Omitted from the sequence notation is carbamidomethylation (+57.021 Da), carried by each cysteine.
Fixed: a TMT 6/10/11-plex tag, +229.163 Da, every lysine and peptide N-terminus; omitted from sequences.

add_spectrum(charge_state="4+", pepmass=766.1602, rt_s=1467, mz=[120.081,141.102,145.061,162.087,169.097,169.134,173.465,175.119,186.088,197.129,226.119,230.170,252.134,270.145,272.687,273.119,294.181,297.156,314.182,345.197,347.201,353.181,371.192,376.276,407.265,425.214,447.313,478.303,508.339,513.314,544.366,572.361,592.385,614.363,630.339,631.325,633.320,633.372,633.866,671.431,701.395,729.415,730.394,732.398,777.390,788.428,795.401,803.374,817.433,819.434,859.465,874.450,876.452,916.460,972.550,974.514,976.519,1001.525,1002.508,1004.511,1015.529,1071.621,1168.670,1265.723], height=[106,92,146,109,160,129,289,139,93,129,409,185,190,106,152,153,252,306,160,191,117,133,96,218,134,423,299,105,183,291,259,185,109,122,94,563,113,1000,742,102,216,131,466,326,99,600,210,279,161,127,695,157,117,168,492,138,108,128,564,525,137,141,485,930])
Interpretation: N[Deamidated]ASQVSGQPATTPQAQPPVIASSTPLQR
Conf.: 95%
Precursor error: +2.4 ppm | Explained intensity: 58% | Bonds covered: 16 of 27 | Protein match: MIF4G domain-containing protein (CTHT_0071550, G0SFP0) | Position in protein: 515-542 | Taxon: Chaetomium thermophilum | Measured neutral mass: 3060.612 Da | Stretches of unproven order: A2-Q4, P9-Q16, P25-Q27
Interpreted peaks: 175.119 -> y1 | 513.314 -> y4 | 614.363 -> y5 | 701.395 -> y6 | 788.428 -> y7 | 859.465 -> y8 | 972.550 -> y9 | 1071.621 -> y10 | 1168.670 -> y11 | 1265.723 -> y12 | 345.197 -> b1 | 631.325 -> b4 | 730.394 -> b5 | 817.433 -> b6 | 874.450 -> b7 | 1002.508 -> b8 | 974.514 -> a8 | 141.102 -> internal PA-CO | 145.061 -> internal SG | 169.097 -> internal PA | 169.134 -> internal PV-CO | 186.088 -> internal GQ | 197.129 -> internal PV | 226.119 -> internal QP | 252.134 -> internal PAT-H2O | 270.145 -> internal PAT | 273.119 -> internal SGQ | 294.181 -> internal PPV | 297.156 -> internal QPA | 371.192 -> internal PATT | 407.265 -> internal PPVI | 425.214 -> internal PQAQ | 478.303 -> internal PPVIA | 230.170 -> tag ion

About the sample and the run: Sampled organism(s): Thermochaetoides thermophila. Protease used: trypsin. Instrument: Q Exactive Plus, HCD.